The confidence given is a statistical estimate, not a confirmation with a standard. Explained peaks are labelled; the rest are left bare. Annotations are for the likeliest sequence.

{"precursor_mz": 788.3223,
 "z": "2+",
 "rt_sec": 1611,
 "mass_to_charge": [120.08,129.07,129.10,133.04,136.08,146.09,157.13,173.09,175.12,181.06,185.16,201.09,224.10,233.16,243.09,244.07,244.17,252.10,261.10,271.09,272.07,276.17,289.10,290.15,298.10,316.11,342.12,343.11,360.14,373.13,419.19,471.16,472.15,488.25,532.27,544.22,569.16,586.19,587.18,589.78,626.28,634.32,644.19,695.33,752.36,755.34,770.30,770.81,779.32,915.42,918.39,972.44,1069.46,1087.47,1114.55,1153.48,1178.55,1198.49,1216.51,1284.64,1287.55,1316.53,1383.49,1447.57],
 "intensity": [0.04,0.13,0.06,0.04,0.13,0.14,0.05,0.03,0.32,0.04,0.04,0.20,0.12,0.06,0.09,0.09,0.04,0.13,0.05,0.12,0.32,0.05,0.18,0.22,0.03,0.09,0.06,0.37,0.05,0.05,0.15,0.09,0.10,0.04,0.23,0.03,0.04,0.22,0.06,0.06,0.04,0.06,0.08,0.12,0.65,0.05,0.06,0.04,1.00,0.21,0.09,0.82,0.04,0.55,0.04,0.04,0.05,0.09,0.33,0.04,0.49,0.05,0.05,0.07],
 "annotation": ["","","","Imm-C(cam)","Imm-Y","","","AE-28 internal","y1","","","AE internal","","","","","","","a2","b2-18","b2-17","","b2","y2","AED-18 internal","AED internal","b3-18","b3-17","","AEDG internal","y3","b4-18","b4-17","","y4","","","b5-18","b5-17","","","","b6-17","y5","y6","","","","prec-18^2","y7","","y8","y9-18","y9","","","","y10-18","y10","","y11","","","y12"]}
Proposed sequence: QC[Carbamidomethyl]AEDGYGYLEDR
How sure: confident, 99%
Formula: C65H94N18O26S | Error: -0.4 ppm | Bond coverage: 12 of 12 | From protein: Glutamine synthetase (Glul, A0A2B4SH24) | Location: 365-377 | Organism: Stylophora pistillata | Stretches of unproven order: none

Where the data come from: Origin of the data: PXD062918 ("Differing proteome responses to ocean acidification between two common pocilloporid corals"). Material from Stylophora pistillata was analysed. Recorded for this sample: material: whole body tissue; treatment: seawater pCO2 ~940 ppm; time: 62 days; medium: seawater at 28 C; method: Q Exactive HF, label-free. Proteins were digested with trypsin. These are HCD spectra.